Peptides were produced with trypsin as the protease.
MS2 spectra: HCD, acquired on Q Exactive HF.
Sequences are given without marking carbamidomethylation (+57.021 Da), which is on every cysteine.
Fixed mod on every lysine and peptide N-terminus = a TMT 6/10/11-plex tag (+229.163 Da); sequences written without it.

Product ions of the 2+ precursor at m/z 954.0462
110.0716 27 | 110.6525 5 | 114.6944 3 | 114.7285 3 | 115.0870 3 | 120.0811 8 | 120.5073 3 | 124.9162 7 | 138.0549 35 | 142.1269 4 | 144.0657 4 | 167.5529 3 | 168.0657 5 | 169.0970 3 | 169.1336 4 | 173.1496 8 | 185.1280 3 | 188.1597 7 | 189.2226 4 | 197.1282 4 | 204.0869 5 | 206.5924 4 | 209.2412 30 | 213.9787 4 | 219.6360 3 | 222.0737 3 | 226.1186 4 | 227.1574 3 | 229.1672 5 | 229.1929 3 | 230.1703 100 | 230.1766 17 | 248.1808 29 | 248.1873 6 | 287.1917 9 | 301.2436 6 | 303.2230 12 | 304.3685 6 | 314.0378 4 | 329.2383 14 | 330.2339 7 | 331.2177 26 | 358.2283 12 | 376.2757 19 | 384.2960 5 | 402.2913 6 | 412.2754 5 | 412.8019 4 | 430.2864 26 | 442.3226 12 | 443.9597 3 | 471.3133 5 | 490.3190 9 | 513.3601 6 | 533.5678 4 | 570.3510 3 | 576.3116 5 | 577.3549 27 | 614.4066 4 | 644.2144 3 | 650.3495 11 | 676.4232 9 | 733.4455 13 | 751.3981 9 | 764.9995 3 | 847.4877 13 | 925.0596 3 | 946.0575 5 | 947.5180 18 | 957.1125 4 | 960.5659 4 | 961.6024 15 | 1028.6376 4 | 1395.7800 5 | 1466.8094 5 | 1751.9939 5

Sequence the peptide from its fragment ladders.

The neutral mass of the precursor (m/z 954.0462, 2+) is 1906.078 Da.

y ions read from the C-terminal end; the starting point is water plus a proton (19.018):
y1 376.2757: +357.2579 = K(+229.16)
y2 490.3190: +114.0433 = N
y3 650.3495: +160.0305 = C(+57.02)
y4 751.3981: +101.0486 = T
y6 947.5180: +196.1199 = a gap that may be P + V (this step gives no order)
Remainder from the last y ion to MH+: 959.57 = an unassigned stretch

Series: b; read from: N-terminus; start: a proton (1.007):
b1 331.2177: +330.2104 = T with the terminal +229.16
b2 430.2864: +99.0687 = V
b3 577.3549: +147.0685 = F
b4 676.4232: +99.0683 = V
b5 733.4455: +57.0223 = G
b6 847.4877: +114.0422 = N
b7 960.5659: +113.0782 = L/I

Together the steps give TVFVGNL[196.1199 Da]TCNK, with each open stretch written as its mass. L is written for L/I.

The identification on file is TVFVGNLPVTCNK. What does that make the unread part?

196.1199 = PV (calculated 196.121)
The peptide's calculated mass is 1906.075 Da.

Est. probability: 0.99
Explained peaks:
| m/z | ion |
|---|---|
| 120.0811 | Imm-F |
| 230.1703 | whole tag |
| 303.2230 | a1+ |
| 331.2177 | b1+ |
| 376.2757 | y1+ |
| 402.2913 | a2+ |
| 412.2754 | b2-H2O+ |
| 430.2864 | b2+ |
| 490.3190 | y2+ |
| 577.3549 | b3+ |
| 650.3495 | y3+ |
| 676.4232 | b4+ |
| 733.4455 | b5+ |
| 751.3981 | y4+ |
| 847.4877 | b6+ |
| 947.5180 | y6+ |
| 960.5659 | b7+ |